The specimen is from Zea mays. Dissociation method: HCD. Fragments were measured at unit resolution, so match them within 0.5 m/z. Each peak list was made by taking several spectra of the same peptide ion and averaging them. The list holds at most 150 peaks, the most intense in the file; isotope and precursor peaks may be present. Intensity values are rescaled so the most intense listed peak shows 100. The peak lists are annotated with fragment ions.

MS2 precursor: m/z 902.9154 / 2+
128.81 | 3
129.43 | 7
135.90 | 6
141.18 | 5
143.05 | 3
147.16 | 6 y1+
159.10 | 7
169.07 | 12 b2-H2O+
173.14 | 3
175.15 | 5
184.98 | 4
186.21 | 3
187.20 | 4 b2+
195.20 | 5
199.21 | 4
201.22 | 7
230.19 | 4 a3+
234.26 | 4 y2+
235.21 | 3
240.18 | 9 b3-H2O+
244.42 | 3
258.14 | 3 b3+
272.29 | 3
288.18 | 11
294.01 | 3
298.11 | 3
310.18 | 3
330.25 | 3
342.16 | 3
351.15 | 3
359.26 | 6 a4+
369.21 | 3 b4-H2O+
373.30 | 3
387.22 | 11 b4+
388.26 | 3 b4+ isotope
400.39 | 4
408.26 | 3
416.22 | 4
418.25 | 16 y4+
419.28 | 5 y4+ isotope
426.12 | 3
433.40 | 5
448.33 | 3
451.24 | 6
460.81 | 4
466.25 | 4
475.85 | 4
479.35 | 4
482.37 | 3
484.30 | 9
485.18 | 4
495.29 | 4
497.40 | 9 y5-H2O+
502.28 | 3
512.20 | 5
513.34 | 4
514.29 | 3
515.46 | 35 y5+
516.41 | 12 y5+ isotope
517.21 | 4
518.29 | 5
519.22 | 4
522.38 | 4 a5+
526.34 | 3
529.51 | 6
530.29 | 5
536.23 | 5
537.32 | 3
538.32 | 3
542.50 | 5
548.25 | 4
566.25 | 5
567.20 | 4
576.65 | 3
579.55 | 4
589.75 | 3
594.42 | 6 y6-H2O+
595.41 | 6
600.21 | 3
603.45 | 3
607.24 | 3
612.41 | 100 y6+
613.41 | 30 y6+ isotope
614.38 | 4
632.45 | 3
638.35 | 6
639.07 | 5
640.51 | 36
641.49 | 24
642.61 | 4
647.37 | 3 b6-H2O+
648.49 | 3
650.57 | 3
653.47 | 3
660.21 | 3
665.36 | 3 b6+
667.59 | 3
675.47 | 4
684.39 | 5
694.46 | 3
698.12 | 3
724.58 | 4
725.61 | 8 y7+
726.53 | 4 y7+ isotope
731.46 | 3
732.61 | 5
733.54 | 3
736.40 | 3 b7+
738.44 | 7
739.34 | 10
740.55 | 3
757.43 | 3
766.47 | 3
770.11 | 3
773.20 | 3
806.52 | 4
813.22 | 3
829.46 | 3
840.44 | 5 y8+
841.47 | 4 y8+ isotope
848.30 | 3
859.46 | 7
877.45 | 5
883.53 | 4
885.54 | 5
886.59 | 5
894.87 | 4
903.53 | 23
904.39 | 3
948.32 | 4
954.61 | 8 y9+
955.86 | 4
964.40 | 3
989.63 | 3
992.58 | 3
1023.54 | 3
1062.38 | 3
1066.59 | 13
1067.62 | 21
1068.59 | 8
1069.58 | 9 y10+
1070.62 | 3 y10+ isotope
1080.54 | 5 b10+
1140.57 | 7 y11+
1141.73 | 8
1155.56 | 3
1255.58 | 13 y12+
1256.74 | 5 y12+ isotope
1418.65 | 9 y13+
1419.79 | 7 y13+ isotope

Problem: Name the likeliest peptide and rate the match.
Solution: VSAEYDADNDLPPPSSK (confidence 99%)

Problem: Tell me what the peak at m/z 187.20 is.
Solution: The ion at m/z 187.20 is b2+, corresponding to the first 2 residues (VS), charge 1+.

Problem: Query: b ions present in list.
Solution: b2, b3, b4, b6, b7 and b10.

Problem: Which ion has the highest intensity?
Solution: The ion y6+ gives the peak at m/z 612.41; it corresponds to the last 6 residues (PPPSSK), charge 1+.

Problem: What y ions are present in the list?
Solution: y1, y2, y4, y5, y6, y7, y8, y9, y10, y11, y12 and y13.